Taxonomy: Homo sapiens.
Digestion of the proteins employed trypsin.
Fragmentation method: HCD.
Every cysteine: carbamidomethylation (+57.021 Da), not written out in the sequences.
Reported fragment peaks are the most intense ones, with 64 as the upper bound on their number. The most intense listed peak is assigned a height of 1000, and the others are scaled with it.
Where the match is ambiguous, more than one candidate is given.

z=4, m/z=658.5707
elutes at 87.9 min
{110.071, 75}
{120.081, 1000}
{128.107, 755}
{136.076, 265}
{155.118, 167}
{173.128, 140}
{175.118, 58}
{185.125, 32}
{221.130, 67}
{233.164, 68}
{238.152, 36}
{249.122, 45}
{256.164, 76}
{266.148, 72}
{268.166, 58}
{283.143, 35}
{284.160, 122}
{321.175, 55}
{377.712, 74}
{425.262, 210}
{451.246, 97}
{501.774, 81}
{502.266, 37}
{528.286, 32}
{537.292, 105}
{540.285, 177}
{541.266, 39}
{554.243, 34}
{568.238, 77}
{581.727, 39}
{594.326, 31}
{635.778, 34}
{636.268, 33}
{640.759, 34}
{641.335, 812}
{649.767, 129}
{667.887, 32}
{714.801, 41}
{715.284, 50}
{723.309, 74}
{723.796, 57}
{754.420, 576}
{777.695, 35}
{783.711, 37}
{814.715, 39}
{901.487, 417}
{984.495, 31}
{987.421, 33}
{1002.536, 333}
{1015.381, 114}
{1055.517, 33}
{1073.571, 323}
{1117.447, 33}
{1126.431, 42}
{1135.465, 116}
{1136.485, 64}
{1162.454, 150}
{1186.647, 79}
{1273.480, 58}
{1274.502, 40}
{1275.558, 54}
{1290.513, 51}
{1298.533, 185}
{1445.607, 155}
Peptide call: (+42.01)-LQEGYDHSYYFIATFITDHIR
Confidence in the match: 99%
Mods: acetylation on the N-terminus | Molecular formula: C123H171N29O36 | Mass error: +3.6 ppm | Share of listed intensity explained: 79% | Bond coverage: 12 of 20 | Neutral mass: 2630.254 Da
Interpreted peaks: 175.118 (y1), 425.262 (y3), 540.285 (y4), 641.335 (y5), 321.175 (y5++), 754.420 (y6), 377.712 (y6++), 901.487 (y7), 451.246 (y7++), 1002.536 (y8), 501.774 (y8++), 1073.571 (y9), 537.292 (y9++), 1186.647 (y10), 284.160 (b2), 1135.465 (b9), 568.238 (b9++), 1298.533 (b10), 649.767 (b10++), 1445.607 (b11), 723.309 (b11++), 528.286 (y9-H2O++), 266.148 (b2-H2O), 1117.447 (b9-H2O), 640.759 (b10-H2O++), 128.107 (a1), 256.164 (a2), 221.130 (int. TF-CO), 249.122 (int. TF), 110.071 (immonium H), 120.081 (immonium F), 136.076 (immonium Y)